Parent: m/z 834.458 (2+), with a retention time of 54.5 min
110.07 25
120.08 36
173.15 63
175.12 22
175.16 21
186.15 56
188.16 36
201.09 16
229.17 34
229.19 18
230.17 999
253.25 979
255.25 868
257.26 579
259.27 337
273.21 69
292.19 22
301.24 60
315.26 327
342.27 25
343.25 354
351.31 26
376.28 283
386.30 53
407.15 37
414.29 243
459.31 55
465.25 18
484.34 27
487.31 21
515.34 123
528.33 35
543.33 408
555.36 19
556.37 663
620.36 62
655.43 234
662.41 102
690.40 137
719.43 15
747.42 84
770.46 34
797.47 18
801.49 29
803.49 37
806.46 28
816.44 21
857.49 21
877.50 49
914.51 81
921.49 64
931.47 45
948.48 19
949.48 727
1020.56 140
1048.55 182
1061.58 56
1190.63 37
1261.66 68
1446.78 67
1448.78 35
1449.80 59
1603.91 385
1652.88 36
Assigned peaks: 376.28 y1 +K[TMT6plex]; 620.36 y3 +PM[Oxidation]; 719.43 y4 +V; 921.49 y6 +SD; 343.25 b1 +[TMT6plex]-I; 414.29 b2 +A; 543.33 b3 +E; 690.40 b4 +F; 747.42 b5 +G; 949.48 b7 +SD; 1048.55 b8 +V; 459.31 y2-CH4SO; 556.37 y3-CH4SO; 655.43 y4-CH4SO; 770.46 y5-CH4SO; 857.49 y6-CH4SO; 914.51 y7-CH4SO; 1061.58 y8-CH4SO; 1190.63 y9-CH4SO; 1261.66 y10-CH4SO; 816.44 b6-H2O; 931.47 b7-H2O; 315.26 a1; 386.30 a2; 515.34 a3; 662.41 a4; 1020.56 a8; 407.15 int(FGSD); 120.08 immonium F; 230.17 cleaved tag
Best hit: [TMT6plex]-IAEFGSDVPM[Oxidation]K[TMT6plex]
Reliability: 99%
Modifications: a TMT 6/10/11-plex tag on the N-terminus, oxidation on M10 and a TMT 6/10/11-plex tag on K11
Chemical formula: C69[13C]8H124N14[15N]2O22S
Calculated mass: 1666.9006 Da
Explained intensity: 58%
Bond coverage: 8 of 10
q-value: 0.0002
Source protein: NADPH-dependent aldehyde reductase 1 (KIW84_030484, A0A9D4XPH4)
Position in protein: 244-254
Neutral mass: 1666.901 Da
Residues the ladder does not order: S6-D7, P9-M10

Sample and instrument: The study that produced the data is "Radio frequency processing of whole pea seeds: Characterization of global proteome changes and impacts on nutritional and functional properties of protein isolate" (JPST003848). The sample originates from Lathyrus oleraceus subsp. oleraceus. Sample conditions: material: seed protein isolate. Digestion was done with trypsin. Acquired on Q Exactive.